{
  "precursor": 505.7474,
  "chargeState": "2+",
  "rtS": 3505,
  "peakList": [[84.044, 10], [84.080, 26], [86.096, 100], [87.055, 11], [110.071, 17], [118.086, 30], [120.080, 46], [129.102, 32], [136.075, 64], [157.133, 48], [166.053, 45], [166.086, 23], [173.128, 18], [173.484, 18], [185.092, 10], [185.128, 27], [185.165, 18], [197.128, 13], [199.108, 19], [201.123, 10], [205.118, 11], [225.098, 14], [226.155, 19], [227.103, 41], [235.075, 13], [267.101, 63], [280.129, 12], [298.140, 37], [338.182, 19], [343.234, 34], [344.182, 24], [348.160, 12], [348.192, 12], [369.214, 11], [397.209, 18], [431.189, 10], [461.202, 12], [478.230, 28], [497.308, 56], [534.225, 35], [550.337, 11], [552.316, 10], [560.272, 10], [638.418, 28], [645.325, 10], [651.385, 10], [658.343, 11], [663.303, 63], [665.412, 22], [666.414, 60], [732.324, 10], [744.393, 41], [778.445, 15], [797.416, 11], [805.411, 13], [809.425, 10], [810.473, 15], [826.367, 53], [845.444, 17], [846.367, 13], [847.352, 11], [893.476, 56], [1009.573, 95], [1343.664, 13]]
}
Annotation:
y1 166.053
y2 267.101
y6 663.303
y7 826.367
b2 185.128
b3 348.192
b6 645.325
b7 744.393
b8 845.444
y3-18 348.160
a2 157.133
int(PEA-18) 280.129
int(PEA) 298.140
int(PEAV) 397.209
int(YPEA) 461.202
imm E-18 84.044
imm L/I 86.096
imm Y 136.075
Possible peptides:
#1 AIYPEAVTM[Oxidation]: firm
Elemental formula: C45H71N9O15S
Calculated mass: 1009.4790 Da
Matched intensity: 38%
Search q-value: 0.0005
Protein: Serine/threonine-protein phosphatase 2A 56 kDa regulatory subunit delta isoform (PPP2R5D, Q14738)
Position in protein: 166-174
Order taken from the database: A1-I2, P4-A6

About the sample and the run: Sample species: Homo sapiens. Sample details: run type: fraction series; strain: SK-N-MC expressing HLA-A*02:01; material: cells; health: Ewing sarcoma; treatment: untreated; extract: HLA class I peptides (bb7.2 immunoprecipitation); fraction: 10. No protease digestion was performed before the peptides were measured. These spectra were measured on Orbitrap Fusion.